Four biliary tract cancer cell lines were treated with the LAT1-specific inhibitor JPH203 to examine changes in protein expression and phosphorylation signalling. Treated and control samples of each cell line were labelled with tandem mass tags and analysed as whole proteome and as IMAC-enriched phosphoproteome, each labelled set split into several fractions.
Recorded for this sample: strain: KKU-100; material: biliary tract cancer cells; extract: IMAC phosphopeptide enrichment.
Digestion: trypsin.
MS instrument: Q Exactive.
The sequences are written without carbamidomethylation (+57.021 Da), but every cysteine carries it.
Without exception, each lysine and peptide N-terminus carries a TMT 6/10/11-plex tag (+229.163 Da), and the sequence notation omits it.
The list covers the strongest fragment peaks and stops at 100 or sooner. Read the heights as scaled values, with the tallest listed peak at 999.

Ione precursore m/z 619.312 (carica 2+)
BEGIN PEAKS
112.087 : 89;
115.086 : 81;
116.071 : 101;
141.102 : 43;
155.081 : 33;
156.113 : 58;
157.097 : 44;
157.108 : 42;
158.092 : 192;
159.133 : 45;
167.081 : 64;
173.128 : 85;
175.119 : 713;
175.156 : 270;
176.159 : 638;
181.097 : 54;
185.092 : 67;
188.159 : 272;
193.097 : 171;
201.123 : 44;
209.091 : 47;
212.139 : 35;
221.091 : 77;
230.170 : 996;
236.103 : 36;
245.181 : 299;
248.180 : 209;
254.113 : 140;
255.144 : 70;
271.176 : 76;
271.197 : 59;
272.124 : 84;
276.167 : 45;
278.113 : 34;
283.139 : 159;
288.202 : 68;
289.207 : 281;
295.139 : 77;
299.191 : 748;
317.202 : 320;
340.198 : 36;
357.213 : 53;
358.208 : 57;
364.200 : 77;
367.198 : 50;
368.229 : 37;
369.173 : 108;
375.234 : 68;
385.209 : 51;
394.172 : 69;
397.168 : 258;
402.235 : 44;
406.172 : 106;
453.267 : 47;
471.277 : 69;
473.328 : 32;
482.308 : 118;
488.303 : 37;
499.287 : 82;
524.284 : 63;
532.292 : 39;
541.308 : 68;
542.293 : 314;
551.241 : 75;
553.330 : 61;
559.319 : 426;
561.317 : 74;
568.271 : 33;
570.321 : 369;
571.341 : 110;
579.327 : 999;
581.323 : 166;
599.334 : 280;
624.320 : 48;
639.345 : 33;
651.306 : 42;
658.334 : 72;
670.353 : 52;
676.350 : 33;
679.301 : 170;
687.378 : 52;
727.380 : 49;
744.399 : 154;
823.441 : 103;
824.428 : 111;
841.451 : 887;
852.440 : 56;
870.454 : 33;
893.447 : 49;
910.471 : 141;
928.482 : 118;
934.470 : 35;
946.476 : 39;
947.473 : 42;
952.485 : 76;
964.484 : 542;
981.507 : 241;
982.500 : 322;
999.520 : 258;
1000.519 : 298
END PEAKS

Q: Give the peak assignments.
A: 112.09 Imm-R-NH3 | 157.11 y1-H2O | 158.09 y1-NH3 | 175.12 y1 | 230.17 whole tag | 254.11 internal PSS-H2O | 271.18 y2-NH3 | 272.12 internal PSS | 283.14 internal PGQ | 288.20 y2 | 358.21 y3-NH3 | 369.17 a1 | 375.23 y3 | 385.21 internal PSSL | 397.17 b1 | 453.27 b3-H3PO4 | 541.31 y5-H2O | 542.29 y5-NH3 | 551.24 b3 | 559.32 y5 | 570.32 parent-H3PO4++ | 581.32 b4-H3PO4 | 651.31 a4 | 670.35 y6-NH3 | 679.30 b4 | 687.38 y6 | 744.40 y7 | 823.44 y8-H2O | 824.43 y8-NH3 | 841.45 y8 | 852.44 b7-H3PO4

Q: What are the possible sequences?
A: S(+79.97)PGQPSSLR
Estimated confidence: 99%

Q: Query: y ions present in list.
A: y1, y2, y3, y5, y6, y7 and y8.

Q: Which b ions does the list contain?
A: b1, b3 and b4.